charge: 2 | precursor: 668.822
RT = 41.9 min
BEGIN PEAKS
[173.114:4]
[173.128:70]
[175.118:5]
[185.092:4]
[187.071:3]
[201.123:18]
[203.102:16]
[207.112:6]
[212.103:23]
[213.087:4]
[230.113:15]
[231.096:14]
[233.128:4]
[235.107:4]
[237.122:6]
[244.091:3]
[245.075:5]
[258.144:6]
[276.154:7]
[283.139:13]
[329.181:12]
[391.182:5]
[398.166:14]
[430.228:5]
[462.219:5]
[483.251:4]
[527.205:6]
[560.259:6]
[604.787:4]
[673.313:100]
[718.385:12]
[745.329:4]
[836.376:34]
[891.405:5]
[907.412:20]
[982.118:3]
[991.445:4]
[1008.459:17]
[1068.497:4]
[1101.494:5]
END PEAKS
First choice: SIQTAYPNADEK (prob. 99%)
Mods: none
Elemental formula: C57H89N15O22
Calculated mass: 1335.6307 Da
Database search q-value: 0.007
Termini: one end was not made by the enzyme
Order not shown by the fragments: S1-I2, P7-N8, E11-K12
Ion assignments: a2 = 173.128 | int(AD) = 187.071 | b2 = 201.123 | int(AY-CO) = 207.112 | int(PN) = 212.103 | int(QT) = 230.113 | int(AY) = 235.107 | int(DE) = 245.075 | y2-H2O = 258.144 | y2 = 276.154 | int(PNA) = 283.139 | b3 = 329.181 | y3 = 391.182 | int(PNAD) = 398.166 | b4 = 430.228 | y4 = 462.219 | b5-H2O = 483.251 | int(PNADE) = 527.205 | y6 = 673.313 | y7 = 836.376 | y8 = 907.412 | y9 = 1008.459

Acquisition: Enzyme: trypsin. MS/MS on Q Exactive, fragmentation by HCD.